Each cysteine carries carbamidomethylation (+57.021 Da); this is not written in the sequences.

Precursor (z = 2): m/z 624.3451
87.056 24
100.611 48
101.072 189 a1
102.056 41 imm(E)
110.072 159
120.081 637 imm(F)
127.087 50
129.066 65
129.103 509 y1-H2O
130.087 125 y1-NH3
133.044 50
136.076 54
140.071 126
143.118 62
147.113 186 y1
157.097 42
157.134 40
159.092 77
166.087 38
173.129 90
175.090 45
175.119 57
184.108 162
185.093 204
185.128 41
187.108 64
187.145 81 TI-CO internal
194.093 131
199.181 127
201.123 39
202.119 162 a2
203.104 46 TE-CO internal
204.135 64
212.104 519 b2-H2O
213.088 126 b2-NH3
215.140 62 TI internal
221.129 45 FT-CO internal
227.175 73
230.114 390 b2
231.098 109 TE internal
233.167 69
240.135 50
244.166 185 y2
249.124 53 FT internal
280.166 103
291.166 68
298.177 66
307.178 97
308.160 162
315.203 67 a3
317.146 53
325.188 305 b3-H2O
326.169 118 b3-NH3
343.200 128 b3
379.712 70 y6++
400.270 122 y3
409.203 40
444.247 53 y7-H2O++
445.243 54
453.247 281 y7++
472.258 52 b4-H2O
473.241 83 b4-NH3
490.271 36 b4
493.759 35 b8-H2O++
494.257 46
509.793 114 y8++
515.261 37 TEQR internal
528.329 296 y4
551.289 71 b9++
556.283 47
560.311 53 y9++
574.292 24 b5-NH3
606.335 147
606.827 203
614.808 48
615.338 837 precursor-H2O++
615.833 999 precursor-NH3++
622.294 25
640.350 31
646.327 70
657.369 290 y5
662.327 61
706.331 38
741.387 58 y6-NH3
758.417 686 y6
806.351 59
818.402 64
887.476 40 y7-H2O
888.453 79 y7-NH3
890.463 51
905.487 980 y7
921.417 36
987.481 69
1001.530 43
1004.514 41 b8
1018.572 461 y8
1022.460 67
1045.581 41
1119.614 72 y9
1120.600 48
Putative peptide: QTIFTEQRPK
Chance of being right: 99%
PTMs: none; Elemental formula: C55H90N16O17; Error: +6.9 ppm; Bonds covered: 9 of 9; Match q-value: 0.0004; Protein match: Vitellogenin (NEMVEDRAFT_v1g205229, A7S177); Measured neutral mass: 1246.676 Da; Cleavage: one end was not made by the enzyme; Residues whose order the peaks leave open: none

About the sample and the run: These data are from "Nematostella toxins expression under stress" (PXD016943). Sample species: Nematostella vectensis. Experimental condition: material: whole polyps (3 females pooled); strain: North Carolina population; treatment: control (20 °C, normal conditions). The proteins were cleaved with trypsin. Precursors were fragmented using HCD; instrument: Q Exactive.